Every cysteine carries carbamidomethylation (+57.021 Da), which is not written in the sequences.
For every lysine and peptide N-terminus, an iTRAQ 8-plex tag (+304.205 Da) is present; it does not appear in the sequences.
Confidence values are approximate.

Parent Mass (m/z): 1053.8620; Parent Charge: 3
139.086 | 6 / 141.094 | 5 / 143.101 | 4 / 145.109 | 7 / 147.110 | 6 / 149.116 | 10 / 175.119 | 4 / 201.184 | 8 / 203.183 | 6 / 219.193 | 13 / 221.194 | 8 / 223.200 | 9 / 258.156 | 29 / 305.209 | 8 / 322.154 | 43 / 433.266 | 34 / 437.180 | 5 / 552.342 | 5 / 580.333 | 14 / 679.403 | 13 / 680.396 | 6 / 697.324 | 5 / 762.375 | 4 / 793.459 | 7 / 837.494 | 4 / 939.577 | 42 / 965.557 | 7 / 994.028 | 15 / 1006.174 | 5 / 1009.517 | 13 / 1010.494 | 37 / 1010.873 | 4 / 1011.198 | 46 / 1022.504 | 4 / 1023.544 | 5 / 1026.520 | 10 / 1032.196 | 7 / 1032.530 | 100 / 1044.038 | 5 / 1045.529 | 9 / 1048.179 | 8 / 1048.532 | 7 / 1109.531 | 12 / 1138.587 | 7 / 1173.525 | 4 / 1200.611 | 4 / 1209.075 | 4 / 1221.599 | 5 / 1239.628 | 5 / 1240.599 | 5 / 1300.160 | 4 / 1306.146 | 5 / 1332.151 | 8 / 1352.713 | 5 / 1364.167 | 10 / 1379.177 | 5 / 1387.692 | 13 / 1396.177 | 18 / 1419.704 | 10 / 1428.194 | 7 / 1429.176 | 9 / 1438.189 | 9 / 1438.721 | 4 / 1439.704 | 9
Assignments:
ion	m/z
y1 +R	175.12
y2 +M(+15.99)	322.15
y3 +D	437.18
y5 +FI	697.32
y9	1173.53
y20 2+	1364.17
b1 +Q	433.27
b2 +F	580.33
b3 +V	679.40
b4 +N	793.46
b6 +TD	1009.52
b7 +E	1138.59
b8 +T	1239.63
b9 +L	1352.71
b10 +S	1439.70
b12 2+ +KD	994.03
b19 2+	1419.70
y2-CH4SO	258.16
y6-CH4SO	762.38
y9-CH4SO	1109.53
y20-CH4SO 2+	1332.15
b8-H2O	1221.60
a2	552.34
p-CH4SO 3+	1032.53
p-NH3 3+	1048.18
intact tag	305.21
Rank 1: QFVNTDETLSKDSM(+15.99)IEFIDM(+15.99)R (99%)
Modifications: oxidation on M14 and oxidation on M20
Molecular formula: C122[13C]14H219N33[15N]2O46S2
Calculated monoisotopic mass: 3158.5725 Da
Protein: Pyridine nucleotide-disulfide oxidoreductase domain-containing protein 1 (PTTT1_LOCUS9729, A0A8J9TG59)
Protein positions: 859-879
Organism: Phaeodactylum tricornutum
Observed mass: 3158.564 Da
Order not fixed by the main ion series: T5-D6, K11-D12, S13-E16, F17-I18

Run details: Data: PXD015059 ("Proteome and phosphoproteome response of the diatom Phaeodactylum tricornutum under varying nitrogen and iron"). The sample material stems from Phaeodactylum tricornutum. The sample: material: cells. Digestion was done with trypsin. The mass spectrometer was LTQ Orbitrap Velos.